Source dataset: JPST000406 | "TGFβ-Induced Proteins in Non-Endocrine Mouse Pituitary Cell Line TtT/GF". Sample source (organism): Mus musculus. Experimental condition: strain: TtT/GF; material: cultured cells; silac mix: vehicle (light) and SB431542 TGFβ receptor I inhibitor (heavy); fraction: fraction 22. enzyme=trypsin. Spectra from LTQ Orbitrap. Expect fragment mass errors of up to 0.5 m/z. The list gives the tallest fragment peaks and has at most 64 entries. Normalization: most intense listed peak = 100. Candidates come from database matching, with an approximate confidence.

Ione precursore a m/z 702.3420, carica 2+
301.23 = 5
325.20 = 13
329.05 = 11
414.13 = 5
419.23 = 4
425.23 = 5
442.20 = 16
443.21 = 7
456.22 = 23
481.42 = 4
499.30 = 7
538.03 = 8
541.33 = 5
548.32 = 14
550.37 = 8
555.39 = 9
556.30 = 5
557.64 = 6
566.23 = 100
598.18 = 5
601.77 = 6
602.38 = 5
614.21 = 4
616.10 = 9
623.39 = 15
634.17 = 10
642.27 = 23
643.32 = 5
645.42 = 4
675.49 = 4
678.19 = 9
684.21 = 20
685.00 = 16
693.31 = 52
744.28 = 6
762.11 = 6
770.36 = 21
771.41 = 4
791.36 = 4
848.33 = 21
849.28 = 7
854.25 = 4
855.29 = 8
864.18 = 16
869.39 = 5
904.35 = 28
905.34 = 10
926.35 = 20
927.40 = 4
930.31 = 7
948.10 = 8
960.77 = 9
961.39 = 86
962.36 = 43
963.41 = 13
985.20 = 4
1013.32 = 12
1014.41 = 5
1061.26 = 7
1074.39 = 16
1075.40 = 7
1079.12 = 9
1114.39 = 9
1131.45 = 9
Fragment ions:
693.31 → precursor-H2O^2
456.22 → y4
642.27 → y6
770.36 → y7
926.35 → y9
623.39 → y12^2
325.20 → y3
1013.32 → y10
634.17 → b7
1114.39 → y11
616.10 → b7-H2O
555.39 → y5
1061.26 → b11-H2O
930.31 → b10-H2O
557.64 → y11^2
744.28 → b8-H2O
762.11 → b8
643.32 → y6 13C
869.39 → y8
1014.41 → y10 13C
771.41 → y7 13C
927.40 → y9 13C
Best match: SAMTSGVQSVMGSR[Label:13C(6)]
Match probability: 99%
Mods: a heavy SILAC label on R14 | Molecular formula: C48[13C]6H96N18O21S2 | Calculated monoisotopic mass: 1402.6640 Da | Backbone bonds with an ion: 10 of 13 | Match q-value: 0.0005 | Protein: Perilipin-3 (Plin3, Q9DBG5) | Protein's organism: Mus musculus